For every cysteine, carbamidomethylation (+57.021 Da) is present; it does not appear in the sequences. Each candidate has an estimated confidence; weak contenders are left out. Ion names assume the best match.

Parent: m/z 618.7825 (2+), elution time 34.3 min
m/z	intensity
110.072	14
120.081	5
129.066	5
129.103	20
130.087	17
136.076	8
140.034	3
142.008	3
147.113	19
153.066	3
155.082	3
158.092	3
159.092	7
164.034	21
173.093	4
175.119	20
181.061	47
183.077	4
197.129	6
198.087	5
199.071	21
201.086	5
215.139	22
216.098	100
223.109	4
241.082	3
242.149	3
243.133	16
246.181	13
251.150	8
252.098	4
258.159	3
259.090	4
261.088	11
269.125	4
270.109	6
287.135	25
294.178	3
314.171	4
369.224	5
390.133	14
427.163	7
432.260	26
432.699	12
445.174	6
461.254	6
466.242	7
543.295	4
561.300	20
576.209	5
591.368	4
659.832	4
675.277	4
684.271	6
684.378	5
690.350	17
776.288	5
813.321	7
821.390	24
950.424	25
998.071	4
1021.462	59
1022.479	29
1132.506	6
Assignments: 147.113 = y1, 246.181 = y2, 432.260 = y3, 561.300 = y4, 690.350 = y5, 821.390 = y6, 950.424 = y7, 1021.462 = y8, 216.098 = b2, 287.135 = b3, 129.103 = y1-H2O, 130.087 = y1-NH3, 543.295 = y4-H2O, 1132.506 = y9-NH3, 198.087 = b2-H2O, 199.071 = b2-NH3, 269.125 = b3-H2O, 270.109 = b3-NH3, 173.093 = int. AE-CO, 183.077 = int. AE-H2O, 201.086 = int. AE, 241.082 = int. EE-H2O, 259.090 = int. EE, 261.088 = int. EM, 390.133 = int. EME, 427.163 = int. EEW-H2O, 445.174 = int. EEW, 576.209 = int. MEEW, 159.092 = immonium W
Match: SQAEMEEWVK
Conf.: 0.99
Modifications: none
Calculated mass: 1235.5492 Da
Error: +1.0 ppm
Bonds covered: 8 of 9
Taxon: Homo sapiens

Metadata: The sample comes from Homo sapiens. For these spectra the fragmentation method was HCD.